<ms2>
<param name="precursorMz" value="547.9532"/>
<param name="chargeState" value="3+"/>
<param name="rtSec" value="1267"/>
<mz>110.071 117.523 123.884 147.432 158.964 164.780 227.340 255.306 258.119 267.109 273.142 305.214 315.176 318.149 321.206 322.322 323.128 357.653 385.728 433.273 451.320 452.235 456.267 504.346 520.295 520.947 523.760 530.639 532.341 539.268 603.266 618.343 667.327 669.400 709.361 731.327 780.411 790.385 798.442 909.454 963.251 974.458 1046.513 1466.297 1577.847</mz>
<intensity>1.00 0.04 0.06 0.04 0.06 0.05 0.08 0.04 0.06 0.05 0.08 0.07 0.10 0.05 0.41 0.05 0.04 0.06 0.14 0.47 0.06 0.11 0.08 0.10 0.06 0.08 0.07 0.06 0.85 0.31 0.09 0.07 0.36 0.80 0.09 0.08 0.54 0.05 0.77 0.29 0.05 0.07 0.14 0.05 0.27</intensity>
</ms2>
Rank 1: [+304.2071]-QVHEIQSHM[+15.9949]GR
Chance of being right: 0.99
Modified residues: a TMTpro tag on the N-terminus and oxidation on M9
Molecular formula: C62[13C]7H113N21[15N]2O21S
Monoisotopic mass: 1640.8378 Da
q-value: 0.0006
Organism: Rattus norvegicus
Residues the ladder does not order: S7-R11
Annotation: 110.071 [Imm-H], 267.109 [int(HE)], 305.214 [cleaved tag], 315.176 [y3-64], 357.653 [y6-17^2], 433.273 [b1], 452.235 [y4-64], 456.267 [b5^2], 504.346 [a2], 520.295 [b6^2], 532.341 [b2], 539.268 [y5-64], 603.266 [y5], 667.327 [y6-64], 669.400 [b3], 731.327 [y6], 780.411 [y7-64], 798.442 [b4], 909.454 [y8-64], 1046.513 [y9-64]

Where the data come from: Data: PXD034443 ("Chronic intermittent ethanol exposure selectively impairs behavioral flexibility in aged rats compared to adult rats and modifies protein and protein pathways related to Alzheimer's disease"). The origin of the sample is Rattus norvegicus. Conditions of this sample: material: hippocampus; time: aged (70 weeks old at start); tmt mix: ethanol gavage and water gavage rats; fraction: 21. Digestion was done with trypsin. Spectrometer: Q Exactive HF.